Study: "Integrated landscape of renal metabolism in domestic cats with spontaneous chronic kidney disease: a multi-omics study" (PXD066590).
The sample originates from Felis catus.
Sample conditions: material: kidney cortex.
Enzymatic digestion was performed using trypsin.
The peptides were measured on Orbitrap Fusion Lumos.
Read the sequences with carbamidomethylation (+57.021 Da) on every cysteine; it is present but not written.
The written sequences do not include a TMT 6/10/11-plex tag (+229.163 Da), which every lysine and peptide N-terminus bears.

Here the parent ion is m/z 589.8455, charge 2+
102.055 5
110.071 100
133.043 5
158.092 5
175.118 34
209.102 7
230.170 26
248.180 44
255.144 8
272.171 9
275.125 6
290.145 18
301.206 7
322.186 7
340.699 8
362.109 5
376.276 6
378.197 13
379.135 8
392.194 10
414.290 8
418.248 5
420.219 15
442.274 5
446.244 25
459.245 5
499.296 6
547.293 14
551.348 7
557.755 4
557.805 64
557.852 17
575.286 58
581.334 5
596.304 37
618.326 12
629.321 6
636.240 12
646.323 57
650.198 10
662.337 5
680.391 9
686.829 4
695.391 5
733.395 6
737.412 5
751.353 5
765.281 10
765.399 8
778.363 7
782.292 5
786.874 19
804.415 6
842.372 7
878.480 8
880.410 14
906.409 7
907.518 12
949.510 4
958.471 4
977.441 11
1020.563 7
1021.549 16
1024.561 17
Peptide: ALHELNPR
Probability: 99%
Modifications: only the fixed ones; Elemental formula: C49[13C]4H88N15[15N]O14; Monoisotopic mass: 1177.6770 Da; Precursor mass error: -0.5 ppm; Intensity explained: 29%; Bonds covered: 6 of 7; Protein match: Queuosine 5'-phosphate N-glycosylase/hydrolase (C9orf64, A0ABI7WK26)
Identified fragments:
m/z 102.055: imm E
m/z 110.071: imm H
m/z 158.092: y1-NH3
m/z 175.118: y1
m/z 230.170: tag ion
m/z 255.144: y2-NH3
m/z 272.171: y2
m/z 301.206: b1
m/z 340.699: b4 2+
m/z 414.290: b2
m/z 499.296: y4
m/z 551.348: b3
m/z 581.334: p-NH3 2+
m/z 680.391: b4
m/z 765.399: y6
m/z 878.480: y7
m/z 907.518: b6